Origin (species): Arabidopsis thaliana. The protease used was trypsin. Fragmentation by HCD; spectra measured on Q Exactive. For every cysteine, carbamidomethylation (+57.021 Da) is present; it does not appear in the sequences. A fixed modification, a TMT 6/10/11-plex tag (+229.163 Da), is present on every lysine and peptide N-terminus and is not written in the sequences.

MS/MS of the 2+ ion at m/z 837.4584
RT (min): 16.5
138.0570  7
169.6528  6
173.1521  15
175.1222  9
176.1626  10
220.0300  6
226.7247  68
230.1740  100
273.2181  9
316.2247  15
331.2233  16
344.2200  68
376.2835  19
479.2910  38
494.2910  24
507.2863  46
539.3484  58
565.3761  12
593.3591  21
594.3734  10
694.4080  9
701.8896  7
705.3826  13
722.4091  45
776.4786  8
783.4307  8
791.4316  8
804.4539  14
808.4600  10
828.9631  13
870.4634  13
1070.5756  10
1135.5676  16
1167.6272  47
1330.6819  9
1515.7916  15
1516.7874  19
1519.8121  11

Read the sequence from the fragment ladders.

The precursor at m/z 837.4584 with charge 2+ has a neutral mass of 1672.902 Da.

Reading the y ions from the C-terminus, with water plus a proton (19.018) as the start:
y1 376.2835: +357.2657 = K(+229.16)
y2 539.3484: +163.0649 = Y
y4 783.4307: +244.0823 = tentatively D + E, or M(+15.99) + P, order unknown
y5 870.4634: +87.0327 = S
y7 1070.5756: +200.1122 = tentatively L/I + S, or T + V, order unknown
y8 1167.6272: +97.0516 = P
y9 1330.6819: +163.0547 = Y
From the end of the y ladder to the whole peptide (MH+): 343.23 = N with the terminal +229.16

Start at 1.007 (a proton) and follow the b series from the N-terminus:
b1 344.2200: +343.2127 = N with the terminal +229.16
b2 507.2863: +163.0663 = Y
b4 705.3826: +198.0963 = tentatively P + T, order unknown
b5 804.4539: +99.0713 = V
b? 1135.5676: +331.1137 = an open gap
The gap from the last b ion to the whole peptide (MH+, less water) is 520.33, which corresponds to tentatively K(+229.16) + Y, order unknown

From b 705.3826, y 1070.5756 and the neutral mass: 101.04 = T

Putting the steps together: NYPTVS[gap 244.0823]YK. This is not a full sequence.

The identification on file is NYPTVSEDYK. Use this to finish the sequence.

ED weighs 244.070, for the gap of 244.0823.
Whole peptide: calculated 1672.871 Da, measured 1672.902.

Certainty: 99%
Identified fragments: cleaved tag 230.1740; b1 344.2200; y2 539.3484; y8 1167.6272; b2 507.2863; a2 479.2910; y1 376.2835; b8 1135.5676; a1 316.2247; b5 804.4539; y5 870.4634; b4 705.3826; y7 1070.5756; y9 1330.6819; y4 783.4307